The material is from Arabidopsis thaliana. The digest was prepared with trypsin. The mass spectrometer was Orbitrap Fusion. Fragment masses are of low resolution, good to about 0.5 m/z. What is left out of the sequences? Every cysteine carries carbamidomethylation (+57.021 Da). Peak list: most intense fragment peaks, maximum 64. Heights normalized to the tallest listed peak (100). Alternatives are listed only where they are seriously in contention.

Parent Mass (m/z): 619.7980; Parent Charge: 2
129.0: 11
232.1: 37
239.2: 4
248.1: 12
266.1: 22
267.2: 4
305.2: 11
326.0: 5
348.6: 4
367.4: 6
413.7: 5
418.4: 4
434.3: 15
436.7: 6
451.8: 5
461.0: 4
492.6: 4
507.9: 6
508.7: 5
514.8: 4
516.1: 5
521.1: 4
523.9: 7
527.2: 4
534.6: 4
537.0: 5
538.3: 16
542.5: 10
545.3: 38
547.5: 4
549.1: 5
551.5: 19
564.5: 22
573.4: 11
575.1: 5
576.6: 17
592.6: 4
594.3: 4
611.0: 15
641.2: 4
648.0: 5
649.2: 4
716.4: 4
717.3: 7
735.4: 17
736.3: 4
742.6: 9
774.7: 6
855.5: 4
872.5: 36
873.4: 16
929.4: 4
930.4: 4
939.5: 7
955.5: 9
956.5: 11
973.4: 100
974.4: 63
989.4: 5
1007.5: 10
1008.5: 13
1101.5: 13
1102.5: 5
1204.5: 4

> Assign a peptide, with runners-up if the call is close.
1. HKTHSVDSDGR (0.99)

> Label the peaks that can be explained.
232.1 y2
248.1 b2-H2O
266.1 b2
367.4 b3
434.3 y4
436.7 y8^2+
542.5 y10-H2O^2+
551.5 y10^2+
573.4 b5-H2O
611.0 precursor-H2O^2+
717.3 y7-H2O
735.4 y7
736.3 y7 13C
855.5 y8-NH3
872.5 y8
873.4 y8 13C
955.5 y9-H2O
956.5 y9-NH3
973.4 y9
974.4 y9 13C
989.4 b9-H2O
1007.5 b9
1101.5 y10
1102.5 y10 13C

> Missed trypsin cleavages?
1 found, after K2.

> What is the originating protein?
Eukaryotic translation initiation factor 3 subunit L (Q8H152), residues 453 to 463; the same sequence is also encoded elsewhere (other genes: 6).

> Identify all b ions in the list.
b2, b3 and b9.

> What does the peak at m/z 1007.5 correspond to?
m/z 1007.5: b9, the first 9 residues (HKTHSVDSD), charge 1+.